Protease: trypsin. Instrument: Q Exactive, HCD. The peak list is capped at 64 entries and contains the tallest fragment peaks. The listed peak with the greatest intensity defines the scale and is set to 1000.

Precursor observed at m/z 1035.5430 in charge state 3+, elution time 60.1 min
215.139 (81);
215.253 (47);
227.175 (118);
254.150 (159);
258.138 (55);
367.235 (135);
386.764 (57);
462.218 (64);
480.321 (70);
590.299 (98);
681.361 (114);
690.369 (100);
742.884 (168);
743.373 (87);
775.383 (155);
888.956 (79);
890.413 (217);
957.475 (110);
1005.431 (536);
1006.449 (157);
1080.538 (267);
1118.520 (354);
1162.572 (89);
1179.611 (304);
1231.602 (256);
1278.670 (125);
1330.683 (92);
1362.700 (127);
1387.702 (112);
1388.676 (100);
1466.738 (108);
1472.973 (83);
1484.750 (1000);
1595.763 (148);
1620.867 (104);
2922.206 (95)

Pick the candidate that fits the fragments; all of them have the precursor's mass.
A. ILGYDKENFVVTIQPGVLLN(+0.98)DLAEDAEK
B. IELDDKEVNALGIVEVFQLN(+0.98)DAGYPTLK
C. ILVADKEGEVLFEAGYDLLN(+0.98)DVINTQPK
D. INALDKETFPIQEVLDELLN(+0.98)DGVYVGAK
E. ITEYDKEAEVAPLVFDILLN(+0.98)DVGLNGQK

A, which is ILGYDKENFVVTIQPGVLLN(+0.98)DLAEDAEK. Matched ions (b and y): 17 for A, 1 for B, 1 for C, 2 for D and 1 for E.

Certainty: almost certain
Assignments:
462.218,y4
775.383,y7
890.413,y8
1005.431,y9
1118.520,y10
1231.602,y11
1330.683,y12
1387.702,y13
1484.750,y14
742.884,y14++
227.175,b2
690.369,b6
1080.538,b9
1179.611,b10
590.299,b10++
1278.670,b11
1620.867,b14
1466.738,y14-H2O
1595.763,y15-NH3
1162.572,b10-NH3
1362.700,b12-NH3
681.361,b12-H2O++
215.139,TI internal
254.150,PGV internal
367.235,PGVL internal
480.321,PGVLL internal